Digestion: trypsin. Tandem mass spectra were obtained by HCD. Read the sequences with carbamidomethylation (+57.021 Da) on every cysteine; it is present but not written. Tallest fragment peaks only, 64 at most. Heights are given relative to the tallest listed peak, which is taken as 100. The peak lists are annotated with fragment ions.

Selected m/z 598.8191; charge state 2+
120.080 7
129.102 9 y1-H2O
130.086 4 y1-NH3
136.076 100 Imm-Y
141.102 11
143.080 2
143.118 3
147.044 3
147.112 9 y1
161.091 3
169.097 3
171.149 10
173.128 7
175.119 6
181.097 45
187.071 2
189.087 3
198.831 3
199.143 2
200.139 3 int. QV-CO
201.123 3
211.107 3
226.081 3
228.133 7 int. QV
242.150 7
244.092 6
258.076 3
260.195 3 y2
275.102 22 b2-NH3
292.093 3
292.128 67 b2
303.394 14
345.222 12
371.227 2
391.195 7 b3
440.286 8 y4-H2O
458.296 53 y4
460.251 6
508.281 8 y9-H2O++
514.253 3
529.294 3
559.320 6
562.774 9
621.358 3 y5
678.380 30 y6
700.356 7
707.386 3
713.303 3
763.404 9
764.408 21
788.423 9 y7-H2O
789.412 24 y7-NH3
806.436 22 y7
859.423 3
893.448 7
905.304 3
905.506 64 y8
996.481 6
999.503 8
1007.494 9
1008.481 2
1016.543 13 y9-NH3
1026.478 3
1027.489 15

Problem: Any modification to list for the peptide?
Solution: No, there is none to report.

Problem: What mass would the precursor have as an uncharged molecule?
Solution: 1195.624 Da, obtained as 2 × (m/z − 1.00728).

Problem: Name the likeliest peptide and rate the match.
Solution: YQVQGYPTLK - firm, 99%

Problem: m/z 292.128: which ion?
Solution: Ion b2 is the peak at m/z 292.128: the first 2 residues (YQ), charge 1+.

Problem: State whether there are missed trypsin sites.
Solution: It has none.